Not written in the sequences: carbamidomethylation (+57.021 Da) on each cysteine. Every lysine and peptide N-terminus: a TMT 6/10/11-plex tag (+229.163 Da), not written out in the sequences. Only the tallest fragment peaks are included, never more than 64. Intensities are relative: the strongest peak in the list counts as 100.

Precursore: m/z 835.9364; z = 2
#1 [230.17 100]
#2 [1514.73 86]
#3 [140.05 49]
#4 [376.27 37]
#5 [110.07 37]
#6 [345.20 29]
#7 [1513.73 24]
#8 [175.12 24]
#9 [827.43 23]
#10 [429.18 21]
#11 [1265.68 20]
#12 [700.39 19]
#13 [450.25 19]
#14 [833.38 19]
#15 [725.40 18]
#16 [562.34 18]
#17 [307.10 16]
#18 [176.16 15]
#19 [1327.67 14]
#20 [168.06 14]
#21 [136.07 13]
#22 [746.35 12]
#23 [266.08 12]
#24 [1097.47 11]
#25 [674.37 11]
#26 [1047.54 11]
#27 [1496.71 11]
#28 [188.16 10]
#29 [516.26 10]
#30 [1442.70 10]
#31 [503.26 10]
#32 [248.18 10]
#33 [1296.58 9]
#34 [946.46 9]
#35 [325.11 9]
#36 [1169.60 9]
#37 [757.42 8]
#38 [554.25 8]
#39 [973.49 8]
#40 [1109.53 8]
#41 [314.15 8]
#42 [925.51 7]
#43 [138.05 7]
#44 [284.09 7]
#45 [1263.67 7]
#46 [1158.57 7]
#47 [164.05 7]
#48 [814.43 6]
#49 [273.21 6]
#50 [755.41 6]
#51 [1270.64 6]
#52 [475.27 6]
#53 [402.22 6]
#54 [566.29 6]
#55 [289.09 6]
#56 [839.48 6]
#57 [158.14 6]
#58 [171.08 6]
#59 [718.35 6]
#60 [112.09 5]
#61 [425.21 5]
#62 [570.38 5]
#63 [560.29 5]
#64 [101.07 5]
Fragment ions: [(376.27, "y1"), (562.34, "y3"), (725.40, "y4"), (925.51, "y6"), (345.20, "b1"), (402.22, "b2"), (503.26, "b3"), (560.29, "b4"), (746.35, "b6"), (833.38, "b7"), (946.46, "b8"), (1109.53, "b9"), (475.27, "a3"), (718.35, "a6"), (136.07, "imm(Y)"), (230.17, "whole tag")]
Leading candidate: N(deam)GTGGESIYGEK
Certainty: high
Formula: C66[13C]8H117N15[15N]2O26
Precursor mass error: +1.1 ppm
Explained intensity: 32%
Bond coverage: 9 of 11
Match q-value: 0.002
Protein: Peptidyl-prolyl cis-trans isomerase D (NEMVEDRAFT_v1g103092, A7S3C4)
Taxon: Nematostella vectensis
Neutral mass: 1669.858 Da

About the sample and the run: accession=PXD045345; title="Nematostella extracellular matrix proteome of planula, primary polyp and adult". The material is from Nematostella vectensis. Experimental condition: material: decellularized mesoglea (extracellular matrix). Peptides were generated by digestion with trypsin. Analysis was carried out on Q Exactive.